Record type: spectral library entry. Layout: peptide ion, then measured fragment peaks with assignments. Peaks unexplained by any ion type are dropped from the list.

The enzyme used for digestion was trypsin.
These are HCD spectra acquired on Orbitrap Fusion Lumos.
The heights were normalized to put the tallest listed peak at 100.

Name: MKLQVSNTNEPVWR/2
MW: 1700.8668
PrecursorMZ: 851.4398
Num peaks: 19
159.092 14 immonium W
175.120 43 y1+
260.144 44 b2+
341.220 14 internal LQV
355.218 19 b3-H2O+
361.200 17 y2+
373.229 41 b3+
401.220 19 b7++
557.323 55 y4+
600.357 13 b5+
800.406 15 y6+
842.935 13 parent-NH3++
843.433 16 parent-NH3++ M+1
901.454 58 y7+
1015.502 25 y8+
1102.534 100 y9+
1201.602 54 y10+
1329.661 35 y11+
1442.746 22 y12+
Certainty: very strong

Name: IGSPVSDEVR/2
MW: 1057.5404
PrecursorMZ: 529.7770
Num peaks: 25
86.097 75 immonium L/I
143.118 9 a2+
145.061 5 internal GS
157.098 10 internal SP-CO
169.134 23 internal PV-CO
171.113 36 b2+
175.120 14 y1+
185.093 7 internal SP
197.129 14 internal PV
258.146 22 b3+
266.151 13 internal SPV-H2O
274.188 53 y2+
284.161 6 internal SPV
401.210 100 y7++
403.231 7 y3+
435.721 49 y8-H2O++
444.726 29 y8++
464.231 8 y9-H2O++
518.259 9 y4+
520.774 9 parent-H2O++
605.291 74 y5+
704.359 28 y6+
801.412 51 y7+
888.443 10 y8+
945.465 31 y9+
Certainty: very strong

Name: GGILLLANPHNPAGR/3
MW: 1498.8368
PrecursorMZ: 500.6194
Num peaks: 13
110.072 47 immonium H
175.120 47 y1+
200.140 44 a3+
228.135 68 b3+
326.171 39 y6++
341.220 40 b4+
374.698 81 y7++
400.232 48 y4+
467.238 54 y9++
514.276 35 y5+
523.781 91 y10++
580.322 82 y11++
748.388 100 y7+
Certainty: very strong

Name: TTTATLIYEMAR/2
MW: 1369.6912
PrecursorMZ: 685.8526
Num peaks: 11
102.055 13 immonium E
104.053 14 immonium M
136.076 100 immonium Y
175.120 31 y1+
185.093 21 b2-H2O+
286.141 17 b3-H2O+
669.306 30 y5+
782.389 31 y6+
895.472 19 y7+
996.522 25 y8+
1168.604 14 y10+
Certainty: very strong

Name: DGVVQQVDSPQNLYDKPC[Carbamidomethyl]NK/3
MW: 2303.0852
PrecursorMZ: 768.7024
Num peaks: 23
129.103 34 y1-H2O+
136.076 21 immonium Y
147.113 25 y1+
244.130 27 a3+
272.125 100 b3+
356.194 18 internal VQQ
371.193 22 b4+
421.188 20 y3+
518.240 30 y4+
646.336 18 y5+
688.836 25 y11++
732.352 27 y12++
761.364 14 y6+
789.865 46 y13++
839.401 37 y14++
894.917 33 y15-NH3++
903.427 40 y15++
907.395 28 y7-NH3+
924.423 12 y7+
958.451 13 y16-H2O++
958.947 48 y16-NH3++
967.465 55 y16++
1016.991 36 y17++
Certainty: very strong